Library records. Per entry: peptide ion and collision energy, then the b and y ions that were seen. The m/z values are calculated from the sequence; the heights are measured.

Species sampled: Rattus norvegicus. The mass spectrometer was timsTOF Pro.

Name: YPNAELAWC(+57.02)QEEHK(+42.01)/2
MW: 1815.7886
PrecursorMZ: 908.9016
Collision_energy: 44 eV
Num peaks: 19
261.123 31 b_2
326.182 38 y_2
375.166 51 b_3
446.203 39 b_4
455.225 28 y_3
575.246 45 b_5
584.267 22 y_4
688.330 42 b_6
712.326 29 y_5
759.367 29 b_7
872.357 63 y_6
945.446 5 b_8
1058.436 100 y_7
1105.477 11 b_9
1129.473 18 y_8
1233.536 19 b_10
1242.557 24 y_9
1362.578 10 b_11
1371.600 17 y_10

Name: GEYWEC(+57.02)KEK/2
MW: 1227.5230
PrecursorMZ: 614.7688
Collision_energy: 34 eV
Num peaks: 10
350.135 13 b_3
404.250 23 y_3
536.214 16 b_4
564.281 22 y_4
693.324 30 y_5
825.287 19 b_6
879.403 100 y_6
953.382 25 b_7
1042.466 24 y_7
1082.425 7 b_8

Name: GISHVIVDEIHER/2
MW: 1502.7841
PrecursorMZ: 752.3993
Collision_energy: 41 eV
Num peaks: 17
304.162 19 y_2
395.204 46 b_4
441.220 28 y_3
494.272 100 b_5
554.305 20 y_4
607.356 54 b_6
683.347 25 y_5
706.425 19 b_7
798.374 48 y_6
821.452 24 b_8
897.442 56 y_7
950.494 10 b_9
1010.527 86 y_8
1063.578 15 b_10
1109.595 52 y_9
1246.654 19 y_10
1333.686 20 y_11

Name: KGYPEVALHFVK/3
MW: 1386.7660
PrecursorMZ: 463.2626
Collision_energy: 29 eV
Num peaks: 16
265.658 91 y_4(2+)
349.187 58 b_3
357.719 66 y_6(2+)
446.240 100 b_4
498.269 55 b_9(2+)
520.300 50 y_9(2+)
530.309 46 y_4
575.282 82 b_5
630.343 23 y_11(2+)
674.351 40 b_6
714.430 55 y_6
745.388 30 b_7
813.498 34 y_7
858.472 32 b_8
942.541 25 y_8
1039.594 32 y_9

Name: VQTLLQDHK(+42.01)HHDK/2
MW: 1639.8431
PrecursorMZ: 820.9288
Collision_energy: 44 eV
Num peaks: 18
228.134 53 b_2
262.140 73 y_2
329.182 76 b_3
399.199 98 y_3
442.266 77 b_4
536.258 99 y_4
555.350 72 b_5
706.363 40 y_5
798.436 52 b_7
843.422 53 y_6
935.495 49 b_8
958.449 46 y_7
1086.508 24 y_8
1105.600 38 b_9
1199.592 100 y_9
1242.659 85 b_10
1312.676 41 y_10
1413.723 26 y_11

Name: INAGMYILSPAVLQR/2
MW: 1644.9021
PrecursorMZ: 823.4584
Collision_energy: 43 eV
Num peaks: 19
228.134 42 b_2
299.171 24 b_3
356.193 30 b_4
416.262 17 y_3
487.233 31 b_5
515.330 37 y_4
586.367 23 y_5
650.297 45 b_6
683.420 58 y_6
763.381 28 b_7
770.452 100 y_7
876.465 26 b_8
883.536 74 y_8
963.497 18 b_9
996.620 6 y_9
1159.683 29 y_10
1290.724 18 y_11
1347.745 24 y_12
1418.782 25 y_13

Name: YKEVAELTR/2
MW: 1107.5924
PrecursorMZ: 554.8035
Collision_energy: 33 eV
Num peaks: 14
276.167 5 y_2
292.166 9 b_2
389.251 10 y_3
421.208 31 b_3
518.293 38 y_4
520.277 10 b_4
589.330 49 y_5
591.314 4 b_5
688.399 100 y_6
720.356 8 b_6
817.441 87 y_7
833.440 4 b_7
934.488 6 b_8
945.536 17 y_8

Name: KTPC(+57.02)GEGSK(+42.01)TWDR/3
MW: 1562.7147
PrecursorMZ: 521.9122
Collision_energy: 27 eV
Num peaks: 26
230.150 22 b_2
289.140 53 y_4(2+)
290.146 48 y_2
374.193 29 y_5(2+)
417.709 33 y_6(2+)
446.220 38 y_7(2+)
476.225 79 y_3
487.233 34 b_4
510.741 25 y_8(2+)
539.252 27 y_9(2+)
544.255 19 b_5
544.756 25 b_10(2+)
577.273 100 y_4
619.267 24 y_10(2+)
667.793 38 y_11(2+)
673.297 28 b_6
718.317 20 y_12(2+)
730.319 35 b_7
747.378 67 y_5
817.351 24 b_8
834.410 20 y_6
891.432 19 y_7
987.456 39 b_9
1020.474 17 y_8
1077.496 23 y_9
1088.504 26 b_10

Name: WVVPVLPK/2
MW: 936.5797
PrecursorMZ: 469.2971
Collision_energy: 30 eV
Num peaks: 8
244.166 62 y_2
286.155 50 b_2
357.250 48 y_3
456.318 26 y_4
482.276 53 b_4
553.371 53 y_5
652.439 100 y_6
751.508 25 y_7

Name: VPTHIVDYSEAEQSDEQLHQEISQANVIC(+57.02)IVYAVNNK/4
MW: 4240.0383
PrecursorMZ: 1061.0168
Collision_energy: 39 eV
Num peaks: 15
375.199 54 y_3
474.267 64 y_4
540.779 100 y_9(2+)
545.304 44 y_5
671.320 46 b_12(2+)
703.877 92 y_12(2+)
708.367 60 y_6
762.414 35 b_7
807.436 45 y_7
920.520 57 y_8
1080.551 46 y_9
1090.000 28 b_19(2+)
1193.635 6 y_10
1218.551 52 b_21(2+)
1524.713 33 b_27(2+)

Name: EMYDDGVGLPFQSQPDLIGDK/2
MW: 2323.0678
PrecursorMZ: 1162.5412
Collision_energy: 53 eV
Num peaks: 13
319.161 100 y_3
432.245 39 y_4
545.329 51 y_5
654.208 72 b_5
711.229 51 b_6
757.409 62 y_7
810.297 71 b_7
867.319 59 b_8
885.468 74 y_8
972.500 97 y_9
980.403 29 b_9
1100.558 30 y_10
1344.679 43 y_12

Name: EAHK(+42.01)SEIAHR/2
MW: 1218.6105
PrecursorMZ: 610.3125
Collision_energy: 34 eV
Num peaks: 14
312.178 37 y_2
338.146 45 b_3
383.215 49 y_3
496.299 36 y_4
508.251 62 b_4
595.283 23 b_5
625.342 62 y_5
712.374 97 y_6
724.326 45 b_6
837.410 22 b_7
882.479 100 y_7
908.447 68 b_8
1019.538 15 y_8
1045.506 30 b_9